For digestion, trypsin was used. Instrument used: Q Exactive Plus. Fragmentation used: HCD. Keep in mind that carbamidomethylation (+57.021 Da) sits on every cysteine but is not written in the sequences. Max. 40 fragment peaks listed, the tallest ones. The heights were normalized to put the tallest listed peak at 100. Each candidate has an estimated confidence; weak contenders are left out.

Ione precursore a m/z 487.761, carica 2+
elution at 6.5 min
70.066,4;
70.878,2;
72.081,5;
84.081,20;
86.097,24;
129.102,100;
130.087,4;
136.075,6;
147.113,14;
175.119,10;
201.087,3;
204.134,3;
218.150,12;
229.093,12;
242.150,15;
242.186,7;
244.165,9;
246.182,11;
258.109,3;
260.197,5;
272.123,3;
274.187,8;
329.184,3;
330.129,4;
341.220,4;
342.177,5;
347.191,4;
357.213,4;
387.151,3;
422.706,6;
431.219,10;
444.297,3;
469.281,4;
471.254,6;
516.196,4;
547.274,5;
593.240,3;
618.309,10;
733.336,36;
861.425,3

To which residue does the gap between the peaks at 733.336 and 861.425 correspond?
gap=128.089; residue=lysine (K); residue mass=128.095

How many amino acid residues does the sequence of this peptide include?
Its length is 9 residues.

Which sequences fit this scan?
{"LKDAAEQ[Deamidated]AK": 0.99}

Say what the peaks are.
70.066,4 ?;
70.878,2 ?;
72.081,5 ?;
84.081,20 imm K-NH3;
86.097,24 imm L/I;
129.102,100 y1-H2O;
130.087,4 y1-NH3;
136.075,6 ?;
147.113,14 y1;
175.119,10 ?;
201.087,3 ?;
204.134,3 ?;
218.150,12 y2;
229.093,12 ?;
242.150,15 ?;
242.186,7 b2;
244.165,9 ?;
246.182,11 ?;
258.109,3 int(DAA);
260.197,5 ?;
272.123,3 int(AAE);
274.187,8 ?;
329.184,3 y3-H2O;
330.129,4 int(AEQ[Deamidated]);
341.220,4 ?;
342.177,5 ?;
347.191,4 y3;
357.213,4 b3;
387.151,3 int(DAAE);
422.706,6 y8-NH3 2+;
431.219,10 y8 2+;
444.297,3 ?;
469.281,4 ?;
471.254,6 ?;
516.196,4 ?;
547.274,5 y5;
593.240,3 ?;
618.309,10 y6;
733.336,36 y7;
861.425,3 y8

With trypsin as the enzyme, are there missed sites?
missed=1; after K2.

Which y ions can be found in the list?
y1, y2, y3, y5, y6, y7 and y8.